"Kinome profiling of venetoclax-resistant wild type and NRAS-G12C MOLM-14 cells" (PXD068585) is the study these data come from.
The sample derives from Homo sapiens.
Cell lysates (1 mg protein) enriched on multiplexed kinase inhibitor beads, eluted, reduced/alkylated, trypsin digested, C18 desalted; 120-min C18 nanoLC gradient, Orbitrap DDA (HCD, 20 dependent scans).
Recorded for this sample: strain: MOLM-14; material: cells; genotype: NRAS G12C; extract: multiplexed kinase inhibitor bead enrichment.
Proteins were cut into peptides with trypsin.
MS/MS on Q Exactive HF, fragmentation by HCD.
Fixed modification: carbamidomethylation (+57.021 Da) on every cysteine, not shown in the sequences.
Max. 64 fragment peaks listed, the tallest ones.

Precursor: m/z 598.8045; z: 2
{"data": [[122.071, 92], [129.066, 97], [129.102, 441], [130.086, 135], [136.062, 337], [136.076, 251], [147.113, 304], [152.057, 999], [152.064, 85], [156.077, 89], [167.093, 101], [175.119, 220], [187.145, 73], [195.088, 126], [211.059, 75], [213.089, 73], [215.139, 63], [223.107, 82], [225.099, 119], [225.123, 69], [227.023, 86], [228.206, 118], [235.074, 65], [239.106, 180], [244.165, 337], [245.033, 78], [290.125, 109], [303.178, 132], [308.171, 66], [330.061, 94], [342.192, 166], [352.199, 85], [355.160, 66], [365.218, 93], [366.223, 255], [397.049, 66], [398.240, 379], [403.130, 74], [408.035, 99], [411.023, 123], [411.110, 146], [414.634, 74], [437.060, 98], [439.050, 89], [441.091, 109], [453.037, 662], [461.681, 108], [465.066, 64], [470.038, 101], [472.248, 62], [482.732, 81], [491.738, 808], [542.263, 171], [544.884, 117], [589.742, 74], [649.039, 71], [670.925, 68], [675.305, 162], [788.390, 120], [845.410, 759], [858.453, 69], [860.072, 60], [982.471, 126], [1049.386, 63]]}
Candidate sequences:
1) LTHGLNEEQR | 99%
PTMs: none
Calculated mass: 1195.5945 Da
Explained intensity: 27%
Cleavages seen: 7 of 9
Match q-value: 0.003
Species: Homo sapiens
Observed mass: 1195.594 Da
Termini: one end was not made by the enzyme
Order taken from the database: N6-E8
Fragment matches: 175.119 is y1; 187.145 is a2; 215.139 is b2; 303.178 is y2; 308.171 is internal HGL; 352.199 is b3; 482.732 is y8-H2O²⁺; 491.738 is y8²⁺; 542.263 is y9²⁺; 675.305 is y5; 788.390 is y6; 845.410 is y7; 982.471 is y8